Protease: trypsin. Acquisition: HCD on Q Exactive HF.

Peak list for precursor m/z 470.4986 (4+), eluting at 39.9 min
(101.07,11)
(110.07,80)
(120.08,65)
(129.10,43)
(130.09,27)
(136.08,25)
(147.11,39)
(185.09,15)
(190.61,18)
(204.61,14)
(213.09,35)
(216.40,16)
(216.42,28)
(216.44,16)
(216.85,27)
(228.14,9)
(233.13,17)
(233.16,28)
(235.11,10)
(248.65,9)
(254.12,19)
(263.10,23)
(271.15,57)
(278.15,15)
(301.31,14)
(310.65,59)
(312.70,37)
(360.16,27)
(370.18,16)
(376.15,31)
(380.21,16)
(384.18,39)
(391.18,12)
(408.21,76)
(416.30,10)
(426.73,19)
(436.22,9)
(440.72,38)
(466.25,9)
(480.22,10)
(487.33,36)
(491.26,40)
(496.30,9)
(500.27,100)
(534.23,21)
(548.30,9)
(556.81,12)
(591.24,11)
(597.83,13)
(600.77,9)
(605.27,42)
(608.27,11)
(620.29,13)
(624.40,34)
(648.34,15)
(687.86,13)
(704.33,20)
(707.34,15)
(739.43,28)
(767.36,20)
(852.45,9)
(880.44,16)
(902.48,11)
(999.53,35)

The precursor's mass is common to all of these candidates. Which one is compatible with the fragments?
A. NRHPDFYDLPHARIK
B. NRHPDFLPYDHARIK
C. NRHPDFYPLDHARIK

Answer: B, NRHPDFLPYDHARIK. Matched b and y ions stand at 15 for A, 21 for B and 16 for C.

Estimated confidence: 99%
Identified fragments:
* 110.07 = immonium H
* 120.08 = immonium F
* 129.10 = y1-H2O
* 130.09 = y1-NH3
* 136.08 = immonium Y
* 147.11 = y1
* 185.09 = internal PD-CO
* 204.61 = b3^2
* 213.09 = internal PD
* 228.14 = internal AR
* 254.12 = b2-NH3
* 263.10 = internal DF
* 271.15 = b2
* 310.65 = b5^2
* 312.70 = y5^2
* 360.16 = internal PDF
* 376.15 = internal PYD
* 380.21 = a3
* 384.18 = b6^2
* 391.18 = b3-NH3
* 408.21 = b3
* 416.30 = y3
* 440.72 = b7^2
* 466.25 = parent-NH3^4
* 487.33 = y4
* 491.26 = y12^3
* 500.27 = y8^2
* 548.30 = y9-NH3^2
* 556.81 = y9^2
* 620.29 = b5
* 624.40 = y5
* 687.86 = y11^2
* 739.43 = y6
* 767.36 = b6
* 852.45 = a7
* 880.44 = b7
* 902.48 = y7
* 999.53 = y8